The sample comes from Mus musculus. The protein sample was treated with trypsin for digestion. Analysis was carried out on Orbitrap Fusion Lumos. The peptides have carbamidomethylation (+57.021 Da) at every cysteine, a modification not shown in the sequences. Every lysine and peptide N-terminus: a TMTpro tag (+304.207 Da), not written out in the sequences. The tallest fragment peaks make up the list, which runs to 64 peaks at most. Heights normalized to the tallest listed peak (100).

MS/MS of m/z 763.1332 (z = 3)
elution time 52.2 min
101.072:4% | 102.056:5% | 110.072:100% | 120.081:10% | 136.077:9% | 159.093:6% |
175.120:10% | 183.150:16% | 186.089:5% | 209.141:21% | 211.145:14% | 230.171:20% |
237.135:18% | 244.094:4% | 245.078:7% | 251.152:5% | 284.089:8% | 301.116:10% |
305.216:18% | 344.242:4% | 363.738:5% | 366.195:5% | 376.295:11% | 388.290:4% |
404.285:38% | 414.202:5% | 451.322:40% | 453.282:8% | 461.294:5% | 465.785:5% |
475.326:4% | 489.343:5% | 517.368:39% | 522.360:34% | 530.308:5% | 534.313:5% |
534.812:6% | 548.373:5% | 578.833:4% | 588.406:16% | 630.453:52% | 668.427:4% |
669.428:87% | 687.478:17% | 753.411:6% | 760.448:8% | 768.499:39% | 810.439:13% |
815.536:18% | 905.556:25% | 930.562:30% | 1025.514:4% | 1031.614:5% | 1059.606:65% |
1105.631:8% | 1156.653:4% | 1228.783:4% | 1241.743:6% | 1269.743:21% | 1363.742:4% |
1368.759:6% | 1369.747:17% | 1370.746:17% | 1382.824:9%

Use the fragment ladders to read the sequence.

Neutral mass 2286.378 Da (precursor m/z 763.1332, 3+).

In the y series, reading runs from the C-terminus and begins at water plus a proton (19.018):
y1 451.322: +432.304 = K(+304.21)
y2 522.360: +71.038 = A
y3 669.428: +147.068 = F
y4 768.499: +99.071 = V
y5 905.556: +137.057 = H
y(n) 1228.783: +323.227 = residues left unassigned
From the final y ion to the whole peptide (MH+): 1058.60 = residues left unassigned

For the b series, read from the N-terminus and start from a proton (1.007):
b1 404.285: +403.278 = V with the terminal +304.21
b2 517.368: +113.083 = L/I
b3 630.453: +113.085 = L/I
b4 687.478: +57.025 = G
b5 815.536: +128.058 = Q
b6 930.562: +115.026 = D
b7 1059.606: +129.044 = E
b8 1156.653: +97.047 = P
b9 1269.743: +113.090 = L/I
b10 1382.824: +113.081 = L/I

VLLGQDEPLIHVFAK, calculated mass 2286.360 Da, is the peptide that was matched. The steps do not tell L from I, so the letters chosen there are not shown by the ladders.

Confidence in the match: near certain
Ions assigned:
101.072	imm(Q)
102.056	imm(E)
110.072	imm(H)
120.081	imm(F)
183.150	int. PL-CO
186.089	int. GQ
209.141	int. HV-CO
211.145	int. PL
237.135	int. HV
244.094	int. QD
245.078	int. DE
251.152	int. IH
301.116	int. GQD
305.216	cleaved tag
404.285	b1
414.202	int. LGQD
451.322	y1
453.282	y5^2
517.368	b2
522.360	y2
630.453	b3
669.428	y3
687.478	b4
760.448	b11^2
768.499	y4
815.536	b5
905.556	y5
930.562	b6
1031.614	a7
1059.606	b7
1156.653	b8
1228.783	y8
1241.743	a9
1269.743	b9
1382.824	b10